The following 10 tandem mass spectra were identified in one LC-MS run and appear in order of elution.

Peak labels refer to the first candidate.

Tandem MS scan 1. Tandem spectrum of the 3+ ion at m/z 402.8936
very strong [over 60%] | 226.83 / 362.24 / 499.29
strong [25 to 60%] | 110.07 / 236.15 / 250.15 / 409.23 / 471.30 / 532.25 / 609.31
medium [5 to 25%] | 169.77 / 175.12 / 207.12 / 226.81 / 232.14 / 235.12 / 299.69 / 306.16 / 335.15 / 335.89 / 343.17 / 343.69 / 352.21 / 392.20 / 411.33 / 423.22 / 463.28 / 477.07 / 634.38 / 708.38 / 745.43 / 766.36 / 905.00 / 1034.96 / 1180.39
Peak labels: 362.24 is b1 | 499.29 is b2 | 609.31 is y5 | 409.23 is y3 | 110.07 is H immonium | 250.15 is b2++ | 471.30 is a2 | 175.12 is y1 | 235.12 is int. PH | 299.69 is b3++ | 708.38 is y6 | 392.20 is y3-NH3 | 207.12 is int. PH-CO | 423.22 is y7++
Ranking:
  [+304.2071]-GHVAEPHR (0.99)
PTMs: a TMTpro tag on the N-terminus | Chemical formula: C46[13C]7H84N16[15N]2O14 | Order taken from the database: A4-E5, P6-H7

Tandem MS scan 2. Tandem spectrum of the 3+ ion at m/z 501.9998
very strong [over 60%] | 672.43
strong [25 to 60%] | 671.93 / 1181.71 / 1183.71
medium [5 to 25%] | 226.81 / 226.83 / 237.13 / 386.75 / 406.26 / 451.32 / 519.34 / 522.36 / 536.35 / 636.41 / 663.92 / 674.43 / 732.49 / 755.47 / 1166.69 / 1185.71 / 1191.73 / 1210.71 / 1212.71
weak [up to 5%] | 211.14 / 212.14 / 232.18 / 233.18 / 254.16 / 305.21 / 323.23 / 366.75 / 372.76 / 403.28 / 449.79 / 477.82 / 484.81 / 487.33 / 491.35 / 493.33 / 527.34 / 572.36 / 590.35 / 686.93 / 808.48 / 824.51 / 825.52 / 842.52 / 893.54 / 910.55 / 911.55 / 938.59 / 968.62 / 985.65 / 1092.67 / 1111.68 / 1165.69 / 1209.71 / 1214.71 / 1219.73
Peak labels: 519.34 is b2 | 732.49 is y4 | 406.26 is b1 | 522.36 is y2 | 386.75 is b4++ | 451.32 is y1 | 755.47 is b4-NH3 | 305.21 is tag ion | 366.75 is y4++ | 968.62 is y6-NH3 | 527.34 is b7++ | 484.81 is y6-NH3++ | 491.35 is a2 | 985.65 is y6 | 493.33 is y6++
Ranking:
  [+304.2071]-TIPRPLAK[+304.2071] (0.98)
PTMs: a TMTpro tag on the N-terminus and a TMTpro tag on K8 | Chemical formula: C57[13C]14H124N14[15N]4O16 | Order taken from the database: P3-R4, P5-L6

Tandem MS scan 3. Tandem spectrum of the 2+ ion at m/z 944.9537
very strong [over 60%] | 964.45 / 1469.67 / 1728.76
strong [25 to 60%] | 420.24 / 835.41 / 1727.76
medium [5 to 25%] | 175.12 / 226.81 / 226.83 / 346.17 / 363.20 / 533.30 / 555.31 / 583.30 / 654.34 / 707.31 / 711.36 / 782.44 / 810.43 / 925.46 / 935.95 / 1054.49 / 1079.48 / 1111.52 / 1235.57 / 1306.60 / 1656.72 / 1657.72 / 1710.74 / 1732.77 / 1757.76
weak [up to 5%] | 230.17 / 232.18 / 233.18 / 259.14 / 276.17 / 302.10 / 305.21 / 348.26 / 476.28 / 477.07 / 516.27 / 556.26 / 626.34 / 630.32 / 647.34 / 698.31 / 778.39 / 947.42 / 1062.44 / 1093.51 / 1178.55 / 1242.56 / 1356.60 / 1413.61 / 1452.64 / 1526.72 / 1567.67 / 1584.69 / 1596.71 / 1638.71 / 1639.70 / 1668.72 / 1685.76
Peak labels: 964.45 is y9 | 1469.67 is y14 | 420.24 is b1 | 835.41 is y8 | 925.46 is b6 | 1235.57 is y12 | 583.30 is b2 | 654.34 is b3 | 810.43 is b5 | 1306.60 is y13 | 935.95 is prec-H2O++ | 711.36 is b4 | 1079.48 is y10 | 1054.49 is b7 | 1111.52 is b8 | 533.30 is y5 | 175.12 is y1 | 555.31 is a2 | 346.17 is y3-NH3 | 363.20 is y3 | 782.44 is a5 | 1356.60 is b10 | 305.21 is tag ion | 630.32 is y6-NH3 | 626.34 is a3 | 647.34 is y6 | 1242.56 is b9 | 1178.55 is y11 | 276.17 is y2 | 947.42 is y9-NH3 | 476.28 is y4 | 778.39 is y7 | 1452.64 is y14-NH3 | 1093.51 is b8-H2O | 302.10 is int. DEG | 259.14 is y2-NH3 | 1596.71 is b13-NH3 | 516.27 is y5-NH3 | 1062.44 is y10-NH3
Ranking:
  [+304.2071]-DYAGVDEGMNGLSTR (0.99)
PTMs: a TMTpro tag on the N-terminus | Chemical formula: C72[13C]7H126N20[15N]2O29S | Order taken from the database: none

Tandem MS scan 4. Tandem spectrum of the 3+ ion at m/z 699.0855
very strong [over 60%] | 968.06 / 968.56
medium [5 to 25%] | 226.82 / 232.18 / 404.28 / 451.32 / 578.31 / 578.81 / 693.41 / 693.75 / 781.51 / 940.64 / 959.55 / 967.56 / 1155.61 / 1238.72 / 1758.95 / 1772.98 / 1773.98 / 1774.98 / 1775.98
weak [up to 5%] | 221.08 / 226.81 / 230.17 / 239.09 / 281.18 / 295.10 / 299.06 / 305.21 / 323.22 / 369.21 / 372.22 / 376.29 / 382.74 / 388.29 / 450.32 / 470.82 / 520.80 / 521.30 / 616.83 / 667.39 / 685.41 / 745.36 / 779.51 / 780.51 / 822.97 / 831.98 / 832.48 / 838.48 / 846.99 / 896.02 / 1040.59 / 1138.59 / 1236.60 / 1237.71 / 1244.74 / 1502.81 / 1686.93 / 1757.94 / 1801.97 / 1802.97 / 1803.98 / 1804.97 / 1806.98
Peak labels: 1155.61 is b7 | 693.75 is prec-NH3+++ isotope | 578.81 is b7++ isotope | 940.64 is y3 | 693.41 is prec-NH3+++ | 578.31 is b7++ | 451.32 is y1 | 404.28 is b1 | 305.21 is tag ion | 470.82 is y3++ | 376.29 is a1 | 822.97 is b9++ | 1040.59 is b6 | 1138.59 is b7-NH3 | 382.74 is b4++ | 520.80 is b6++
Ranking:
  [+304.2071]-VGFRFEDGK[+304.2071]K[+304.2071] (0.90)
PTMs: a TMTpro tag on the N-terminus, a TMTpro tag on K9 and a TMTpro tag on K10 | Chemical formula: C78[13C]21H158N18[15N]6O24 | Order taken from the database: G2-R4, F5-E6, G8-K9

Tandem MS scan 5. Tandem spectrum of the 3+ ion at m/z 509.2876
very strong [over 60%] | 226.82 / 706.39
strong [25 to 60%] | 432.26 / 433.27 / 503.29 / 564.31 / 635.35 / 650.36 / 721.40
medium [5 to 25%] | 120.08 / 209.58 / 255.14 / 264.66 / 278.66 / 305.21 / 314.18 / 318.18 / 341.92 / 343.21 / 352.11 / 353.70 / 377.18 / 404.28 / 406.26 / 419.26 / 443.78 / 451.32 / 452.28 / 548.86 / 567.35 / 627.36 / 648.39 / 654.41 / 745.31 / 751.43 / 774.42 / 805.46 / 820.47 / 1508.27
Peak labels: 706.39 is b4 | 650.36 is y6 | 721.40 is y7 | 635.35 is b3 | 433.27 is b1 | 564.31 is b2 | 503.29 is y5 | 432.26 is y4 | 120.08 is F immonium | 318.18 is int. VAF | 805.46 is b5 | 820.47 is y8 | 305.21 is tag ion | 377.18 is int. AFAS
Ranking:
  [+304.2071]-QMAAVAFASVAR (0.99)
PTMs: a TMTpro tag on the N-terminus | Chemical formula: C61[13C]7H113N17[15N]2O18S | Order taken from the database: S9-R12

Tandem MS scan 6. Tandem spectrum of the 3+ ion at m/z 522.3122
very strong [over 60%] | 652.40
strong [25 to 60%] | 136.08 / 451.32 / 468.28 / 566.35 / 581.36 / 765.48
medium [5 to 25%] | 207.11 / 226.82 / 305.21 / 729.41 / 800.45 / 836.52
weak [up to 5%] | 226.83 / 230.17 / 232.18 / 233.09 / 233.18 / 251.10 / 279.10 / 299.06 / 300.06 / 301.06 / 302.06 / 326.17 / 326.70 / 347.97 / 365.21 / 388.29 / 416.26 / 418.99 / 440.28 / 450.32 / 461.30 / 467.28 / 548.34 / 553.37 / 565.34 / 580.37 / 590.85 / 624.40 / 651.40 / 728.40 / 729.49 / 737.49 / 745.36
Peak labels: 652.40 is b3 | 566.35 is y2 | 581.36 is b2 | 451.32 is y1 | 136.08 is Y immonium | 468.28 is b1 | 765.48 is b4 | 729.41 is y3 | 836.52 is b5 | 305.21 is tag ion | 800.45 is y4 | 624.40 is a3 | 440.28 is a1 | 737.49 is a4 | 279.10 is int. YD | 553.37 is a2 | 251.10 is int. YD-CO | 548.34 is y2-H2O | 365.21 is y3++
Ranking:
  [+304.2071]-YIALAYDK[+304.2071] (0.99)
PTMs: a TMTpro tag on the N-terminus and a TMTpro tag on K8 | Chemical formula: C62[13C]14H119N11[15N]4O19 | Order taken from the database: none

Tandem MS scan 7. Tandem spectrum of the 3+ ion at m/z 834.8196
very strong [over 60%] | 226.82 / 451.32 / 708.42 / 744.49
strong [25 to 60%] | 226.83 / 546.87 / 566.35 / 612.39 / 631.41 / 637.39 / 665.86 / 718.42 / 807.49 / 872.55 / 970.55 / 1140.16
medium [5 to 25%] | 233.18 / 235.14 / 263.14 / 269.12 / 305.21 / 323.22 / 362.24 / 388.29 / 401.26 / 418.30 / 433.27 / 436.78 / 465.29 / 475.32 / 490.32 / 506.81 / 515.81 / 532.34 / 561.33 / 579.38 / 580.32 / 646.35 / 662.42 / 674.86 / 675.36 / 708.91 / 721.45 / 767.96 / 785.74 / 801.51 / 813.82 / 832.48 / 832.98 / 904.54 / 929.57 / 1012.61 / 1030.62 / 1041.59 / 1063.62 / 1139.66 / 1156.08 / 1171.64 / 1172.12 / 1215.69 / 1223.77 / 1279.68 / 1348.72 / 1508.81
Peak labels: 451.32 is y1 | 718.42 is b7++ | 612.39 is b5++ | 546.87 is b4++ | 832.98 is b9++ isotope | 767.96 is b8++ | 832.48 is b9++ | 305.21 is tag ion | 662.42 is y3-CH4SO | 579.38 is y2 | 418.30 is b1 | 1223.77 is b5 | 490.32 is b3++ | 1279.68 is y8 | 904.54 is y5-CH4SO | 1215.69 is y8-CH4SO
Ranking:
  [+304.2071]-LK[+304.2071]ELMPDVELM[+15.9949]QK[+304.2071] (0.99)
PTMs: a TMTpro tag on the N-terminus, a TMTpro tag on K2, oxidation on M11 and a TMTpro tag on K13 | Chemical formula: C93[13C]21H195N19[15N]6O31S2 | Order taken from the database: K2-E3, P6-D7, L10-M11

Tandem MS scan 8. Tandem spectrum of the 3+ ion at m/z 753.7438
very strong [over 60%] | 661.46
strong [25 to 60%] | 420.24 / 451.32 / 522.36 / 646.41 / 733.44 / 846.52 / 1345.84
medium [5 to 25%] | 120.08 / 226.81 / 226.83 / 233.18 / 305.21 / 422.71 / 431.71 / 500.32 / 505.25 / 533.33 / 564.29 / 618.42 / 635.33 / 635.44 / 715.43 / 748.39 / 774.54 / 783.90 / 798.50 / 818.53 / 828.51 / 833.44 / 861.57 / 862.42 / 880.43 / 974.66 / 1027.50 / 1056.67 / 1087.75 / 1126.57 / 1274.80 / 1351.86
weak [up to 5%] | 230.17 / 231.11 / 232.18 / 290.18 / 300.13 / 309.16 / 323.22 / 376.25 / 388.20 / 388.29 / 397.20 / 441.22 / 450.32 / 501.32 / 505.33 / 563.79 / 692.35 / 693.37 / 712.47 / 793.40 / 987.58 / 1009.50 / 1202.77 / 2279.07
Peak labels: 451.32 is y1 | 522.36 is y2 | 120.08 is F immonium | 862.42 is b7-H2O | 1027.50 is b8 | 880.43 is b7 | 635.44 is y3 | 1126.57 is b9 | 305.21 is tag ion | 798.50 is y4 | 635.33 is b4 | 618.42 is y3-NH3 | 793.40 is b6 | 1009.50 is b8-H2O | 505.33 is y2-NH3 | 692.35 is b5 | 376.25 is b1
Ranking:
  [+304.2071]-ADGSGTSFVFTSYLAK[+304.2071] (0.99)
PTMs: a TMTpro tag on the N-terminus and a TMTpro tag on K16 | Chemical formula: C91[13C]14H161N19[15N]4O31 | Order taken from the database: D2-S4, F10-S12
Likely interfering peptide: [+304.2071]-DLISLPLK[+304.2071], charge 2, m/z 753.99; its peaks: 533.33 is b2 | 646.41 is b3 | 661.46 is y3 | 733.44 is b4 | 774.54 is y4 | 846.52 is b5 | 861.57 is y5 | 974.66 is y6 | 1087.75 is y7

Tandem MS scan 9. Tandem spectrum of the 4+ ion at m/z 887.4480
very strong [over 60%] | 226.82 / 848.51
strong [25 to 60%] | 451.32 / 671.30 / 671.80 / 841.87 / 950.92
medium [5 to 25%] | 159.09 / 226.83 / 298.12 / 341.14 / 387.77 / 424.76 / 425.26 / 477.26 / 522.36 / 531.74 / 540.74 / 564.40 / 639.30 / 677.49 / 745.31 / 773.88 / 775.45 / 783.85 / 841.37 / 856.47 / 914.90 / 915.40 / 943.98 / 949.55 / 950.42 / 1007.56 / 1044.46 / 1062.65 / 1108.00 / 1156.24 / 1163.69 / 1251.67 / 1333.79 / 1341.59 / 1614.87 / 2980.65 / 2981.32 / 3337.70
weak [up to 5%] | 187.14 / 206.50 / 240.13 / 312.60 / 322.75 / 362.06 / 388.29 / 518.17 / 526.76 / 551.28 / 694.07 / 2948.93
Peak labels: 848.51 is y8 | 950.92 is b14++ isotope | 671.80 is b9++ isotope | 671.30 is b9++ | 841.87 is b12++ isotope | 950.42 is b14++ | 915.40 is b13++ isotope | 841.37 is b12++ | 949.55 is y9 | 159.09 is W immonium | 1163.69 is y11 | 914.90 is b13++ | 1062.65 is y10 | 1333.79 is y13 | 425.26 is y3 | 341.14 is int. PQD | 783.85 is b11++ | 531.74 is b7-H2O++ | 1341.59 is b9 | 424.76 is y8++ | 540.74 is b7++ | 551.28 is b2 | 240.13 is int. PAA
Ranking:
  [+304.2071]-MDM[+15.9949]HSGTFNPQDFAWQGLTLTPAAAIHIR (0.85)
  [+304.2071]-M[+15.9949]DMHSGTFNPQDFAWQGLTLTPAAAIHIR (0.05)
The fragments leave the site open.
PTMs: a TMTpro tag on the N-terminus and oxidation on M3 | Chemical formula: C152[13C]7H241N41[15N]2O45S2 | Order taken from the database: M1-D2, M3-T7, F8-N9, P10-Q11, W15-Q16, G17-L18, P22-I26, H27-R29

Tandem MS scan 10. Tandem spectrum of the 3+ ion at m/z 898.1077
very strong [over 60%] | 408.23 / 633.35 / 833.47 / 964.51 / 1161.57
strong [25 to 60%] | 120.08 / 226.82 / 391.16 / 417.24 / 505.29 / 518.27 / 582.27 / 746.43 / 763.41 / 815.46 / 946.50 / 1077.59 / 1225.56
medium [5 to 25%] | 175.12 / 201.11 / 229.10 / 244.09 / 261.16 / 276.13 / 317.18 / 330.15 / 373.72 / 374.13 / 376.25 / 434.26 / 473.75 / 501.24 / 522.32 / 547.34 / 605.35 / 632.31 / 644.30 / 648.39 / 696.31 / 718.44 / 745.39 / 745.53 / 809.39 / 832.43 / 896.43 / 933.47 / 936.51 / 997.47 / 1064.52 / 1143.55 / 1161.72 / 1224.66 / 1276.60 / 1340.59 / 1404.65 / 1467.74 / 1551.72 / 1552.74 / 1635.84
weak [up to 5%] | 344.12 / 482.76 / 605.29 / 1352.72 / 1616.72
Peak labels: 1161.57 is y10-CH4SO | 633.35 is b3 | 964.51 is b6 | 833.47 is b5 | 815.46 is b5-H2O | 582.27 is y4 | 518.27 is y4-CH4SO | 746.43 is b4 | 1225.56 is y10 | 1077.59 is b7 | 946.50 is b6-H2O | 505.29 is b2 | 120.08 is F immonium | 391.16 is int. FQD | 933.47 is y8-CH4SO | 376.25 is b1 | 632.31 is y5-CH4SO | 832.43 is y7-CH4SO | 696.31 is y5 | 997.47 is y8 | 1276.60 is y11-CH4SO | 1467.74 is b10 | 896.43 is y7 | 936.51 is a6 | 229.10 is int. PM | 809.39 is y6 | 201.11 is int. PM-CO | 1404.65 is y12-CH4SO | 1551.72 is y13-CH4SO | 276.13 is int. FQ | 1064.52 is y9-CH4SO | 1340.59 is y11 | 718.44 is a4 | 330.15 is int. PMT | 1224.66 is b8 | 244.09 is int. QD | 175.12 is y1 | 261.16 is int. IF | 605.35 is a3 | 644.30 is int. PMTSLN | 1352.72 is b9 | 344.12 is int. DPM
Ranking:
  [+304.2071]-AEQISMIFQDPMTSLNPYM[+15.9949]R (0.99)
PTMs: a TMTpro tag on the N-terminus and oxidation on M19 | Chemical formula: C111[13C]7H187N27[15N]2O36S3 | Order taken from the database: P11-M12, P17-M19

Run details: Proteins were proteolysed with trypsin. The measurements were made on Orbitrap Fusion Lumos.